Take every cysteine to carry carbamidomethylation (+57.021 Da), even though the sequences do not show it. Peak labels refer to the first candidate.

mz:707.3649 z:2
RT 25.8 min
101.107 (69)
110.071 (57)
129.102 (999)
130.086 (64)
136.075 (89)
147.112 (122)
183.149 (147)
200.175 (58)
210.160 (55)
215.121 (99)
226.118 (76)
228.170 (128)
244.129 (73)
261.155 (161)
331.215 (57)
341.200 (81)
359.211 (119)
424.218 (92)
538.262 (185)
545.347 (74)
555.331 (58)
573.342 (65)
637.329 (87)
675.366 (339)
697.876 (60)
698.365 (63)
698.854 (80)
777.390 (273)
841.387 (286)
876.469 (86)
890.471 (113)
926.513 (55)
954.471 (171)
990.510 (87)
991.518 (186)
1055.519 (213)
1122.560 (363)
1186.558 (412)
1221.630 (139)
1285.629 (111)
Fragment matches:
147.112,y1
261.155,y2
424.218,y3
538.262,y4
637.329,y5
841.387,y7
954.471,y8
1055.519,y9
1186.558,y10
1285.629,y11
228.170,b2
359.211,b3
573.342,b5
876.469,b8
990.510,b9
129.102,y1-H2O
130.086,y1-NH3
244.129,y2-NH3
777.390,y7-CH4SO
890.471,y8-CH4SO
991.518,y9-CH4SO
1122.560,y10-CH4SO
1221.630,y11-CH4SO
210.160,b2-H2O
341.200,b3-H2O
555.331,b5-H2O
926.513,b9-CH4SO
101.107,a1
200.175,a2
331.215,a3
545.347,a5
675.366,prec-CH4SO(2+)
698.365,prec-H2O(2+)
698.854,prec-NH3(2+)
136.075,immonium Y
Best candidate: KVMTLGM[Oxidation]VNYNK [high]
PTMs: oxidation on M7
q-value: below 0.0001

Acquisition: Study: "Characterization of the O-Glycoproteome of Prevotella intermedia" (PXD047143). The sample material stems from Prevotella intermedia ATCC 25611 = DSM 20706. Sample conditions: strain: ATCC 25611. Proteins were digested with trypsin. What were the spectra measured on? Orbitrap Fusion Lumos.